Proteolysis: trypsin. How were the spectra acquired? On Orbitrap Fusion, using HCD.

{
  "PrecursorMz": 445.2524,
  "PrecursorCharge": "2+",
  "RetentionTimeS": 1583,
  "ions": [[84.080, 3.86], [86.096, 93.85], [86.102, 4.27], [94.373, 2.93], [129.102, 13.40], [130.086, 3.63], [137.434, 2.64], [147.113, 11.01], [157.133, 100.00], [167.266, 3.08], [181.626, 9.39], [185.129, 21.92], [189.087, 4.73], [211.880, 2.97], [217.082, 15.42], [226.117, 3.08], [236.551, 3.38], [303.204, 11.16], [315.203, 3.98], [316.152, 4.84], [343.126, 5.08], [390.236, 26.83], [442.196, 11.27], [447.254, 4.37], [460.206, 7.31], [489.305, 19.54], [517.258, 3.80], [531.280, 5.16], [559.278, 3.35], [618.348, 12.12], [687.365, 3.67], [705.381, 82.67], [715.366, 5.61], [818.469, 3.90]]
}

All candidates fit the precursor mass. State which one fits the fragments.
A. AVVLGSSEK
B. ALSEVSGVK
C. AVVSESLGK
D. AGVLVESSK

B; ALSEVSGVK. b and y ions with a match: 2 for A, 8 for B, 2 for C and 2 for D.

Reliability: 99%
Peak identities: 147.11 [y1 +K], 303.20 [y3 +GV], 390.24 [y4 +S], 489.31 [y5 +V], 618.35 [y6 +E], 705.38 [y7 +S], 818.47 [y8 +L], 185.13 [b2 +AL], 129.10 [y1-H2O], 130.09 [y1-NH3], 687.37 [y7-H2O], 157.13 [a2], 189.09 [internal SE-CO], 217.08 [internal SE], 316.15 [internal SEV], 84.08 [imm(K-NH3)], 86.10 [imm(L/I)]